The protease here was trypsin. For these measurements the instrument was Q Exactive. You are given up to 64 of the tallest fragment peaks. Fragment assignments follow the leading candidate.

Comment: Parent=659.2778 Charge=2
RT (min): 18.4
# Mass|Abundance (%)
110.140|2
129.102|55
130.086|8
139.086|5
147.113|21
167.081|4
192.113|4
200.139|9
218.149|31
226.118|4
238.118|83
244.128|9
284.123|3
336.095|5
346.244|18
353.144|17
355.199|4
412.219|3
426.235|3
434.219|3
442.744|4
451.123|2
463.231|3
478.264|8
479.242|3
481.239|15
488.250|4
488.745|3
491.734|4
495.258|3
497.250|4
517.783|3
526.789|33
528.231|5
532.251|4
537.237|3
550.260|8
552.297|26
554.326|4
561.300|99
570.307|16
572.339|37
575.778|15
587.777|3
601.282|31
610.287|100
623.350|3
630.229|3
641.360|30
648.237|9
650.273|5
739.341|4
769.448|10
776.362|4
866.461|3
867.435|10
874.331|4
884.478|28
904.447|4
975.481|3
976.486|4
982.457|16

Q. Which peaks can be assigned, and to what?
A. y1+ = 147.113 | y2+ = 218.149 | y3+ = 346.244 | y5+ = 572.339 | y6+ = 739.341 | y7+ = 867.435 | y7++ = 434.219 | y8+ = 982.457 | y8++ = 491.734 | y10++ = 575.778 | b3+ = 336.095 | b4+ = 451.123 | y1-H2O+ = 129.102 | y1-NH3+ = 130.086 | y2-H2O+ = 200.139 | y5-H2O+ = 554.326 | y6-H3PO4+ = 641.360 | y7-H3PO4+ = 769.448 | y8-H3PO4+ = 884.478 | y8-H3PO4++ = 442.744 | y9-H3PO4++ = 478.264 | y10-H3PO4++ = 526.789 | b2-H3PO4+ = 167.081 | b3-H3PO4+ = 238.118 | b4-H3PO4+ = 353.144 | b5-H3PO4+ = 481.239 | b6-H3PO4+ = 648.237 | b8-H3PO4+ = 874.331 | b10-H3PO4++ = 537.237 | precursor-H3PO4++ = 610.287 | precursor-H2O++ = 650.273 | internal DK = 244.128 | internal PAD = 284.123 | internal PEK = 355.199 | internal PADK = 412.219 | internal PEKA = 426.235

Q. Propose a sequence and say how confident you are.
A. S[Phospho]PADKS[Phospho]PEKAK 99%

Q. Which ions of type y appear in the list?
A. y1, y2, y3, y5, y6, y7, y8 and y10.

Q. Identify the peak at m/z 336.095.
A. The ion at m/z 336.095 is b3+, corresponding to the first 3 residues (SPA), charge 1+.